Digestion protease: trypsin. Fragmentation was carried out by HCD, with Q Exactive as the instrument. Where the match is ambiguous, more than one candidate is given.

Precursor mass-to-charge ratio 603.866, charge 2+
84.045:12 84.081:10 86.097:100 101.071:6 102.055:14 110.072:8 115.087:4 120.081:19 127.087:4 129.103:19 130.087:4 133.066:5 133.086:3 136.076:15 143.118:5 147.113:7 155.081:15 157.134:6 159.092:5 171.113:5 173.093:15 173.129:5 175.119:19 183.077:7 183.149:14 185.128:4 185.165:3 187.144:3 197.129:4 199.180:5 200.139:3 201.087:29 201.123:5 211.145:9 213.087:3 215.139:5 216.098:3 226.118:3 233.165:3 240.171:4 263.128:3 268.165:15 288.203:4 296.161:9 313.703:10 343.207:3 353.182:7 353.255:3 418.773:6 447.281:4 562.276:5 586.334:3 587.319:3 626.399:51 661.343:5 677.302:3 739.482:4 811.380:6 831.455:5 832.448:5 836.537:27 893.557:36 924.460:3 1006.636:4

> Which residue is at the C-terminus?
R (arginine).

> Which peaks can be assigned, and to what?
y1 +R 175.119, y2 +L 288.203, y5 +PQL 626.399, y5^2 313.703, y6 +L 739.482, y7 +P 836.537, y7^2 418.773, y8 +G 893.557, y8^2 447.281, y9 +L 1006.636, b2 +EA 201.087, b2-18 183.077, b3-18 296.161, b4-18 353.182, a1 102.055, a2 173.093, internal-GP-28 127.087, internal-LG-28 143.118, internal-GP 155.081, internal-AL-28 157.134, internal-LG 171.113, internal-PL-28 183.149, internal-AL 185.128, internal-PL 211.145, internal-PQ 226.118, internal-LGP 268.165, imm E-18 84.045, imm L/I 86.097, imm Q 101.071

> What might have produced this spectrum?
EALGPLPQLLR (99%)

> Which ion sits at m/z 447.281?
The annotation at m/z 447.281 is y8^2, which stands for the last 8 residues (GPLPQLLR), charge 2+.